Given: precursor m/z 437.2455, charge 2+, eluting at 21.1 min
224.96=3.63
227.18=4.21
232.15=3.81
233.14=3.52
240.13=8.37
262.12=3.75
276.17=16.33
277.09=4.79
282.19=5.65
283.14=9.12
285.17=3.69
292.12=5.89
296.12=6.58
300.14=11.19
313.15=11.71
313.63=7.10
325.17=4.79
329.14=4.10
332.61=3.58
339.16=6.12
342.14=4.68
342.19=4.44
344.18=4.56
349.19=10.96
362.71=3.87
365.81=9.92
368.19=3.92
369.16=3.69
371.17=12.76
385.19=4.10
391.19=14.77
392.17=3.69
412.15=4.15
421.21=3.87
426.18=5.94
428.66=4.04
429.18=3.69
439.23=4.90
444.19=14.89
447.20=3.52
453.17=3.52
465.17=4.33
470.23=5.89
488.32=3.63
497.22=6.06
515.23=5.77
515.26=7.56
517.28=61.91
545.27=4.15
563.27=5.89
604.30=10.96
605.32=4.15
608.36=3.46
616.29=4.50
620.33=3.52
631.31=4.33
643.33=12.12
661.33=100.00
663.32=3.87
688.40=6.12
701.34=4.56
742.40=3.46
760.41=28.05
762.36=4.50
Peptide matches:
  LVGSPAMAK: 99%
Mods: none
Chemical formula: C38H68N10O11S
Error: -2.9 ppm
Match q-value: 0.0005
Source protein: Carboxypeptidase Q (CCNA_02627, A0A0H3CB13)
Protein's organism: Caulobacter vibrioides
Neutral mass: 872.476 Da
Stretches of unproven order: G3-S4, P5-A6, M7-K9
Ions assigned: internal-PAM at 300.14, internal-GSPA at 313.15, y3 at 349.19, y5 at 517.28, y7-H2O at 643.33, y7 at 661.33, y8-H2O at 742.40, y8 at 760.41

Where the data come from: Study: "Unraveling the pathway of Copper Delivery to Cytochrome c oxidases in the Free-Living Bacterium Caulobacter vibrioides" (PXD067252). The specimen is from Caulobacter vibrioides NA1000. Peptides were generated by digestion with trypsin. The mass spectrometer was timsTOF Pro.